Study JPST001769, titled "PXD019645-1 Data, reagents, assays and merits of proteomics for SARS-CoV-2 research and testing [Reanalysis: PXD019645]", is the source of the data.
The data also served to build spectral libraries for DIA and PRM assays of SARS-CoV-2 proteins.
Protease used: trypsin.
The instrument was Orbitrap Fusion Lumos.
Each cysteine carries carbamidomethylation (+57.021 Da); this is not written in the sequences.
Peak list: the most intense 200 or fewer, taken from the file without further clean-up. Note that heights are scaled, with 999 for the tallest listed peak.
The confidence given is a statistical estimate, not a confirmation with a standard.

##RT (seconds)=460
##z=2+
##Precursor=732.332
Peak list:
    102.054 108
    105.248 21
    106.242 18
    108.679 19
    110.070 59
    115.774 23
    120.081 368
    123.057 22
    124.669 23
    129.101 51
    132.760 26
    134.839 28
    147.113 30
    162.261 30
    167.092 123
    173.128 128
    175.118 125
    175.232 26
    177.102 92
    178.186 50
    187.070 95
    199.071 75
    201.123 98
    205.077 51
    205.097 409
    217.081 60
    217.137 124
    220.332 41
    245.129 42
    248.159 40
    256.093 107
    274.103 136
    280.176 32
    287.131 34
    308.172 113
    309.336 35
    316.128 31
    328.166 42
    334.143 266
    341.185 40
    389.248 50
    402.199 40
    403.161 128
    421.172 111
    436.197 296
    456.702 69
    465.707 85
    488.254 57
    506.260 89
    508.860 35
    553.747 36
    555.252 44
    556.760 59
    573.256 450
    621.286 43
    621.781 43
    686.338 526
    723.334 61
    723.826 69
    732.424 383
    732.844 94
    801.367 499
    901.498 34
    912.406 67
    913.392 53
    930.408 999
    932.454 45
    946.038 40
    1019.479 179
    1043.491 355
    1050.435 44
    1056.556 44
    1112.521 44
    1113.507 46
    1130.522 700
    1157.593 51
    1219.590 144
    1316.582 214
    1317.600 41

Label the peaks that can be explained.
y(1) (175.118) | y(3) (436.197) | y(4) (573.256) | y(5) (686.338) | y(6) (801.367) | y(7) (930.408) | y(7)++ (465.707) | y(8) (1043.491) | y(9) (1130.522) | y(11) (1316.582) | b(2) (205.097) | b(4) (421.172) | y(7)-H2O (912.406) | y(7)-H2O++ (456.702) | y(9)-H2O (1112.521) | y(9)-NH3 (1113.507) | y(9)-H2O++ (556.760) | y(10)-H2O++ (621.286) | b(3)-H2O (316.128) | b(4)-H2O (403.161) | a(2) (177.102) | internal-SI-CO (173.128) | internal-GE (187.070) | internal-ES-H2O (199.071) | internal-SI (201.123) | internal-ES (217.081) | internal-GES-H2O (256.093) | internal-GES (274.103) | imm(E) (102.054) | imm(H) (110.070) | imm(F) (120.081)

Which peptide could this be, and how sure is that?
FGESIEDLHTCR (99%)